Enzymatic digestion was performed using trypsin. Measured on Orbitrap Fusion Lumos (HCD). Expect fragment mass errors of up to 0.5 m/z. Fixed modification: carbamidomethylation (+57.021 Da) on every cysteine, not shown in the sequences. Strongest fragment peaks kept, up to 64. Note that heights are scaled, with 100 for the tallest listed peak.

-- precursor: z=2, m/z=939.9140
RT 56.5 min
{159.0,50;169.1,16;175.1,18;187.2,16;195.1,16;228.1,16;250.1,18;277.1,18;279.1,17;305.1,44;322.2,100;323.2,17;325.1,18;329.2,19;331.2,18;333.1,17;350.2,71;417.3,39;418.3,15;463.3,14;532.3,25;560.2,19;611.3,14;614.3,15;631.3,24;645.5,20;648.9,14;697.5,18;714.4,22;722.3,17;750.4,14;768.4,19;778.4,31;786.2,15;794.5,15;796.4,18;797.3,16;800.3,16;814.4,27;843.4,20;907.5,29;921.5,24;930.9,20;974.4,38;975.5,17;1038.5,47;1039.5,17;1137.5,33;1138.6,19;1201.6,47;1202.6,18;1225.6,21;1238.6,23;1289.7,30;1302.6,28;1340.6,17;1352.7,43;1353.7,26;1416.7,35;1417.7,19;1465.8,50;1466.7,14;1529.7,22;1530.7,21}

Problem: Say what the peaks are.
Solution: {"175.1": "y(1)", "322.2": "a(2)", "350.2": "b(2)", "417.3": "y(3)", "418.3": "y(3) isotope", "463.3": "b(3)", "532.3": "y(4)", "560.2": "b(4)-NH3", "614.3": "y(5)-NH3", "631.3": "y(5)", "778.4": "y(6)", "907.5": "y(7)", "930.9": "p-H2O 2+", "1038.5": "y(8)", "1039.5": "y(8) isotope", "1201.6": "y(9)", "1202.6": "y(9) isotope", "1302.6": "y(10)", "1416.7": "y(11)", "1417.7": "y(11) isotope", "1529.7": "y(12)", "1530.7": "y(12) isotope"}

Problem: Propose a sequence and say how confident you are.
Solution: WYLNTYMEM[Oxidation]VDNQR 0.99